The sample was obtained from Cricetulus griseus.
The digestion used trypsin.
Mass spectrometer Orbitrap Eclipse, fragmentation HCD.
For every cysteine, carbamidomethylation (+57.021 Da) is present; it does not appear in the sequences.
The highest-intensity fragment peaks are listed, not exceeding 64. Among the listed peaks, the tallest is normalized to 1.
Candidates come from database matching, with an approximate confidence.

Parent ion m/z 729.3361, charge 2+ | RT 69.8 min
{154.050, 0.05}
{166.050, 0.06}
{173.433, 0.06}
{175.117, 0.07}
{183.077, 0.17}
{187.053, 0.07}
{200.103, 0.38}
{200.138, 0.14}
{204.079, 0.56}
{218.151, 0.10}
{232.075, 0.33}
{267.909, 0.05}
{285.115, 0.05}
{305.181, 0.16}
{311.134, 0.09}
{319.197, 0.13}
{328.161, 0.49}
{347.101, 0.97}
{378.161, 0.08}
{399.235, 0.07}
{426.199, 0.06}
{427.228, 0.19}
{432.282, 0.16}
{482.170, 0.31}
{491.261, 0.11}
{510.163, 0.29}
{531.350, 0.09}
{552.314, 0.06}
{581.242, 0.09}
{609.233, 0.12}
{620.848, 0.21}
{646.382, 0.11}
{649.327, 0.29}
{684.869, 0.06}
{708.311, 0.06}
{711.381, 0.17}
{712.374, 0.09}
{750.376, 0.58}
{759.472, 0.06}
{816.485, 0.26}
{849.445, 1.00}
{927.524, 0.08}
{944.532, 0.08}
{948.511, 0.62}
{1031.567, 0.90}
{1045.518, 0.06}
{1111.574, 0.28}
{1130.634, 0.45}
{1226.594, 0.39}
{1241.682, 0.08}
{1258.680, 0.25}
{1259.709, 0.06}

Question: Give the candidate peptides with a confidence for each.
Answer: CADYVVTGTWSAK
Estimated confidence: 0.99

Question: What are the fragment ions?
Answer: 218.151 (y2); 305.181 (y3); 491.261 (y4); 649.327 (y6); 750.376 (y7); 849.445 (y8); 948.511 (y9); 1111.574 (y10); 1226.594 (y11); 232.075 (b2); 347.101 (b3); 510.163 (b4); 609.233 (b5); 708.311 (b6); 200.138 (y2-H2O); 204.079 (a2); 482.170 (a4); 581.242 (a5)

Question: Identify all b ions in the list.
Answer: b2, b3, b4, b5 and b6.